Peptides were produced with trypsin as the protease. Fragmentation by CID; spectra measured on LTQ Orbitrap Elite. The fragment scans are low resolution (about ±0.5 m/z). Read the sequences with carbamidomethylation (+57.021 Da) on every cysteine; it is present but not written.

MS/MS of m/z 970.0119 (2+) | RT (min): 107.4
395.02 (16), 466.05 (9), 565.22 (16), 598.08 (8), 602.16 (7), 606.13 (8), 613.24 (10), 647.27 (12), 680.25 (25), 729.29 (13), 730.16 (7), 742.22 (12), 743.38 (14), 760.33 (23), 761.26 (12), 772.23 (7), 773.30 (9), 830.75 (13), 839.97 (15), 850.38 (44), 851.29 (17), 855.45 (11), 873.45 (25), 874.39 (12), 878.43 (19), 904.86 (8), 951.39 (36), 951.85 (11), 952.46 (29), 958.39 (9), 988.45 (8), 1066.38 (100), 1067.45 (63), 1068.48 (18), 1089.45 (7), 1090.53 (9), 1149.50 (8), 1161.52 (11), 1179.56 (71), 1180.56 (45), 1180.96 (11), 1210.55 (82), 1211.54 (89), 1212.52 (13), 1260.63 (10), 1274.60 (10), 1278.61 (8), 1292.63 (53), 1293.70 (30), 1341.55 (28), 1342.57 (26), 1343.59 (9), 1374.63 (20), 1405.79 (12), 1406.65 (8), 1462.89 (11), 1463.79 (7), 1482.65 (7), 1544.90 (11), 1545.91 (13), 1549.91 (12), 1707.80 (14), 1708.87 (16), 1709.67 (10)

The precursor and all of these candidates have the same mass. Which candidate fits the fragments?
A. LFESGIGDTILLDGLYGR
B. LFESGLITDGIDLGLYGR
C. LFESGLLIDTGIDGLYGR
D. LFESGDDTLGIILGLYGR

Candidate C, LFESGLLIDTGIDGLYGR. Match counts for b and y ions: 12 for A, 13 for B, 20 for C and 10 for D.

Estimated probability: 99%
Peak annotations: {"y3": 395.02, "y5": 565.22, "b6": 647.27, "y6": 680.25, "b7": 760.33, "b7 isotope": 761.26, "y16(2+)": 839.97, "y8": 850.38, "y8 isotope": 851.29, "b8-H2O": 855.45, "b8": 873.45, "b8 isotope": 874.39, "y9": 951.39, "b9": 988.45, "y10": 1066.38, "y10 isotope": 1067.45, "b10": 1089.45, "y11-H2O": 1161.52, "y11": 1179.56, "y11 isotope": 1180.56, "y12-H2O": 1274.60, "y12": 1292.63, "y12 isotope": 1293.70, "b13": 1374.63, "y13": 1405.79, "y13 isotope": 1406.65, "b16": 1707.80, "b16 isotope": 1708.87}